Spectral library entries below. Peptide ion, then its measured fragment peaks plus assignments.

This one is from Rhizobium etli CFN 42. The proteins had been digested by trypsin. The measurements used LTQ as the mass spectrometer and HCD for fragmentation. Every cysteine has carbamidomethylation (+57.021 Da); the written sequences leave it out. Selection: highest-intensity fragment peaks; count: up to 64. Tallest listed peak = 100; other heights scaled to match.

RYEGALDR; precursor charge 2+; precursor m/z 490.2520
pk 110.072 4
pk 112.087 4 <R-NH3 immonium>
pk 129.111 40
pk 136.076 5 <Y immonium>
pk 143.118 6
pk 155.118 10
pk 157.109 6 <y1-H2O>
pk 158.093 8 <y1-NH3>
pk 172.116 4
pk 173.129 19
pk 175.119 62 <y1>
pk 178.258 5
pk 178.268 10
pk 189.088 9
pk 201.124 10
pk 217.082 15
pk 217.137 17
pk 232.141 5
pk 235.145 7
pk 261.164 16
pk 273.120 9 <y2-NH3>
pk 288.120 10
pk 303.178 5
pk 356.238 20
pk 381.203 4
pk 390.209 38
pk 424.719 7
pk 433.725 13
pk 449.215 6 <b3>
pk 458.775 25
pk 460.727 4
pk 477.277 6
pk 480.792 4
pk 481.253 5
pk 481.739 43 <precursor-NH3++>
pk 487.263 5
pk 515.258 6
pk 519.253 27
pk 531.290 9 <y5>
pk 577.275 9 <b5>
pk 579.257 11
pk 588.272 5
pk 606.285 100
pk 660.333 7 <y6>
pk 662.364 5 <a6>
pk 690.359 10 <b6>
pk 692.343 5
pk 699.380 7
pk 716.370 9
pk 721.448 4
pk 733.396 4
pk 734.408 4
pk 735.328 30
pk 763.379 8
pk 778.341 6
pk 779.410 35
pk 788.358 8 <b7-NH3>
pk 805.385 46 <b7>
pk 823.397 21 <y7>
pk 843.493 5
pk 848.422 11
pk 866.443 40
pk 876.427 6
pk 920.449 8
Reliability: 0.99

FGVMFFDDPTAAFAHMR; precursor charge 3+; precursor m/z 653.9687
pk 120.081 37 <F immonium>
pk 129.111 46
pk 136.076 7
pk 175.119 18 <y1>
pk 178.264 6
pk 193.073 11
pk 200.140 4
pk 205.098 22 <b2>
pk 251.122 15
pk 259.145 7
pk 267.150 12
pk 270.190 5
pk 279.117 9
pk 287.216 27
pk 295.145 7
pk 304.166 25 <b3>
pk 306.160 5 <y2>
pk 307.116 11
pk 378.131 8 <internal FDD>
pk 402.247 7
pk 404.278 6
pk 410.172 4 <internal FFD>
pk 443.219 9 <y3>
pk 443.764 23
pk 501.254 21 <y9++>
pk 503.295 14
pk 514.256 12 <y4>
pk 517.363 5
pk 525.200 7 <internal FFDD>
pk 558.768 8 <y10++>
pk 590.328 15
pk 596.891 16
pk 616.286 4 <y11++>
pk 616.379 15
pk 645.288 5
pk 661.326 19 <y5>
pk 689.816 12 <y12++>
pk 703.413 6
pk 732.364 23 <y6>
pk 738.343 6
pk 739.346 7
pk 744.357 7
pk 746.370 5
pk 763.350 9 <y13++>
pk 789.510 17
pk 803.399 17 <y7>
pk 828.873 4 <y14++>
pk 850.479 5
pk 885.412 12
pk 886.417 22
pk 886.521 38
pk 904.449 12 <y8>
pk 916.479 5
pk 940.456 5
pk 959.458 4
pk 962.629 8
pk 997.522 7
pk 1001.501 51 <y9>
pk 1019.651 100
pk 1110.607 8
pk 1113.544 11
pk 1116.528 12 <y10>
pk 1231.557 18 <y11>
pk 1378.624 8 <y12>
Reliability: 0.99

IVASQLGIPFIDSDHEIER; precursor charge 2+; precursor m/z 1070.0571
pk 129.111 7
pk 150.845 3
pk 150.957 2
pk 175.119 6 <y1>
pk 178.257 3
pk 178.267 12
pk 185.165 4 <a2>
pk 213.160 7 <b2>
pk 216.098 3 <internal SQ>
pk 269.124 2
pk 284.197 7 <b3>
pk 287.136 3 <y2-NH3>
pk 293.206 5
pk 321.201 4
pk 329.182 2 <internal SQL>
pk 368.194 4
pk 386.205 5 <internal VASQ>
pk 388.255 2
pk 400.220 4 <y3-NH3>
pk 420.269 4
pk 424.219 3
pk 454.265 2
pk 454.303 2
pk 457.241 4
pk 471.294 3 <a5>
pk 481.278 4 <b5-H2O>
pk 499.288 8 <b5>
pk 552.313 2
pk 556.311 3
pk 570.326 5
pk 594.362 3 <b6-H2O>
pk 612.373 3 <b6>
pk 614.371 4
pk 641.397 2 <a7>
pk 651.384 3 <b7-H2O>
pk 669.395 8 <b7>
pk 679.323 4 <y11++>
pk 683.349 16 <y5>
pk 782.474 3 <b8>
pk 885.408 11 <y7>
pk 971.580 2
pk 1000.436 7 <y8>
pk 1007.094 3
pk 1062.052 2
pk 1095.586 6
pk 1113.521 3 <y9>
pk 1157.687 6
pk 1183.524 2
pk 1214.222 4
pk 1223.638 2
pk 1260.589 3 <y10>
pk 1278.753 3
pk 1282.643 2
pk 1322.262 6
pk 1339.632 5 <y11-H2O>
pk 1341.615 2
pk 1352.656 2
pk 1357.641 100 <y11>
pk 1363.785 4
pk 1438.740 6
pk 1470.727 5 <y12>
pk 1527.747 19 <y13>
pk 1537.810 3
pk 1640.829 5 <y14>
Reliability: 0.99

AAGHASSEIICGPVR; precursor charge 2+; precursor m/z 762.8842
pk 110.072 12 <H immonium>
pk 124.172 2
pk 132.065 3
pk 136.087 2
pk 164.082 5
pk 167.093 8 <internal GH-CO>
pk 175.119 12 <y1>
pk 178.263 13
pk 195.088 10 <internal GH>
pk 209.104 8 <internal HA>
pk 232.141 2
pk 235.119 3
pk 266.125 9 <internal AGH>
pk 302.126 2
pk 309.168 35 <a4>
pk 337.163 39 <b4>
pk 353.157 2 <internal GHAS>
pk 363.178 3
pk 371.239 2 <y3>
pk 373.163 2
pk 380.205 18 <a5>
pk 390.188 2 <b5-H2O>
pk 406.210 2
pk 408.200 32 <b5>
pk 411.236 3 <y4-NH3>
pk 428.262 9 <y4>
pk 467.236 2 <a6>
pk 477.221 4 <b6-H2O>
pk 495.233 10 <b6>
pk 559.341 2
pk 564.256 3 <b7-H2O>
pk 571.268 3 <y5-NH3>
pk 582.265 3 <b7>
pk 588.294 15 <y5>
pk 616.362 3
pk 654.330 6 <y12-H2O++>
pk 663.336 20 <y12++>
pk 674.329 11
pk 682.321 2
pk 691.847 13 <y13++>
pk 693.295 3 <b8-H2O>
pk 701.377 17 <y6>
pk 711.308 8 <b8>
pk 727.366 5 <y14++>
pk 744.874 4
pk 745.366 6
pk 746.421 7
pk 753.879 19 <precursor-H2O++>
pk 796.395 2 <a9>
pk 814.462 17 <y7>
pk 824.390 8 <b9>
pk 827.458 5
pk 884.481 3
pk 937.475 5 <b10>
pk 943.505 15 <y8>
pk 1030.537 34 <y9>
pk 1097.492 3
pk 1099.559 5 <y10-H2O>
pk 1117.569 100 <y10>
pk 1170.595 5 <y11-H2O>
pk 1188.606 98 <y11>
pk 1192.590 3
pk 1350.649 2 <b14>
pk 1382.684 2 <y13>
Reliability: 0.99